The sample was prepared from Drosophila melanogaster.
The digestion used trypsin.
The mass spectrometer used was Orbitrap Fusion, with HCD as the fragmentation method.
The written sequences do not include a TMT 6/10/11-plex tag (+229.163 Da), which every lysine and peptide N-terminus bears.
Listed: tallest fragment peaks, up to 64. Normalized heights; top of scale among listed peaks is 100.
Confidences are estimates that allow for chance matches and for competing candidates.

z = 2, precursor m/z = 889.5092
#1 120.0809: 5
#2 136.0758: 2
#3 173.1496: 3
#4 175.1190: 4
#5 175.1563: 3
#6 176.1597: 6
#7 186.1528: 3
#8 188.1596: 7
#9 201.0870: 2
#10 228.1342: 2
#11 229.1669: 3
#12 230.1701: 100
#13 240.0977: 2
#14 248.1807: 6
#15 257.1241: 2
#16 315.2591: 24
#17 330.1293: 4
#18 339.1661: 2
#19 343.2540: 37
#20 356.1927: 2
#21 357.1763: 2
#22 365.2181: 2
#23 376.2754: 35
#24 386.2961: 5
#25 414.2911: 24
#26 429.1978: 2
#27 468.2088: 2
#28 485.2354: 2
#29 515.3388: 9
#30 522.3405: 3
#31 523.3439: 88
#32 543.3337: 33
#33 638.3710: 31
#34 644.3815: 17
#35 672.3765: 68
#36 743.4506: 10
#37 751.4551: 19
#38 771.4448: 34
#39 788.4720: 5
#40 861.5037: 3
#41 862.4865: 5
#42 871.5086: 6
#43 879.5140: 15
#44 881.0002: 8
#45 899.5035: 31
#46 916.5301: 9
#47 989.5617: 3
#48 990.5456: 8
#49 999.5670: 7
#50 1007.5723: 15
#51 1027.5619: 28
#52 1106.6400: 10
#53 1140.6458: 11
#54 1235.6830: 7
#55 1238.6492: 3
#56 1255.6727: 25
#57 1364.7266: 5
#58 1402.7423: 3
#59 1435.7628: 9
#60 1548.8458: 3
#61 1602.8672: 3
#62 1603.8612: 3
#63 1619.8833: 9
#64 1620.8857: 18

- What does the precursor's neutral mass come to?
  1777.004 Da, found by subtracting 1.00728 from the m/z and multiplying the difference by 2.

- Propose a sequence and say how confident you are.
  LAEEVQQIDFK
Est. probability: 99%

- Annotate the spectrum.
  y1: 376.2754
y2: 523.3439
y3: 638.3710
y4: 751.4551
y5: 879.5140
y6: 1007.5723
y7: 1106.6400
y8: 1235.6830
y9: 1364.7266
y10: 1435.7628
b1: 343.2540
b2: 414.2911
b3: 543.3337
b4: 672.3765
b5: 771.4448
b6: 899.5035
b7: 1027.5619
b8: 1140.6458
b9: 1255.6727
b10: 1402.7423
y5-H2O: 861.5037
y5-NH3: 862.4865
y6-H2O: 989.5617
y6-NH3: 990.5456
b9-NH3: 1238.6492
a1: 315.2591
a2: 386.2961
a3: 515.3388
a4: 644.3815
a5: 743.4506
a6: 871.5086
a7: 999.5670
prec-NH3 2+: 881.0002
internal AE: 201.0870
internal VQ: 228.1342
internal QQ: 257.1241
internal AEE: 330.1293
internal EVQ-H2O: 339.1661
internal VQQ: 356.1927
internal EVQ: 357.1763
internal AEEV: 429.1978
internal EVQQ: 485.2354
immonium F: 120.0809
cleaved tag: 230.1701

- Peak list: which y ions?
  y1, y2, y3, y4, y5, y6, y7, y8, y9 and y10.